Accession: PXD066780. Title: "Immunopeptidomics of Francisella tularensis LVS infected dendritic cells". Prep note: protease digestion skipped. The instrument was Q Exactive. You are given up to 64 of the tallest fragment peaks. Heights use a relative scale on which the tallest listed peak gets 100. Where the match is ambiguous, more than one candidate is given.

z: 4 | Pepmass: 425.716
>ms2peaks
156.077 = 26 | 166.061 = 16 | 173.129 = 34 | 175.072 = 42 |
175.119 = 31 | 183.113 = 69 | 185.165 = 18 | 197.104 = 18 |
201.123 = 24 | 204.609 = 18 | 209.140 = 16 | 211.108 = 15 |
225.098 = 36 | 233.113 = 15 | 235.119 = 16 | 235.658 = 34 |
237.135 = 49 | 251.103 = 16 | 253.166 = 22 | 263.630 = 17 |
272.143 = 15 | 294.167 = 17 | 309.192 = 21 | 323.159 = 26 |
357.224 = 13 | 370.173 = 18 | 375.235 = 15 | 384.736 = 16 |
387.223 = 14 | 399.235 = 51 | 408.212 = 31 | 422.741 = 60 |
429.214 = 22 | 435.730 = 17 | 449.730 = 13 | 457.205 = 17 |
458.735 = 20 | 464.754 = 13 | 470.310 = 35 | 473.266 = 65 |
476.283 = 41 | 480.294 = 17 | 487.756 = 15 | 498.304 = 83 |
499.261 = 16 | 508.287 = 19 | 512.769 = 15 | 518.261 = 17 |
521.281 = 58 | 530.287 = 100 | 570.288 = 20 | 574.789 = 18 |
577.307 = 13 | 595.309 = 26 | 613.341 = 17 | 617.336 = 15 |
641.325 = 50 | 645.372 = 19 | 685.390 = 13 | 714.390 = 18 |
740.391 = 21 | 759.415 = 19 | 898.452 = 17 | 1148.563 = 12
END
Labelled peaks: y2 at 233.11, y3 at 370.17, y4 at 457.21, y5 at 570.29, y6 at 641.33, y7 at 740.39, y9(2+) at 487.76, y11 at 1148.56, y11(2+) at 574.79, y12(3+) at 429.21, a2 at 175.07
Match: DSLVHSSPHVALSHVD
P(correct): 0.90
PTMs: none; Molecular formula: C73H114N22O25; Monoisotopic mass: 1698.8325 Da; Explained intensity: 15%; Backbone bonds with an ion: 9 of 15; From protein: Prostaglandin F2 receptor negative regulator (Ptgfrn, Q9WV91); Location: 337-352; Taxon: Mus musculus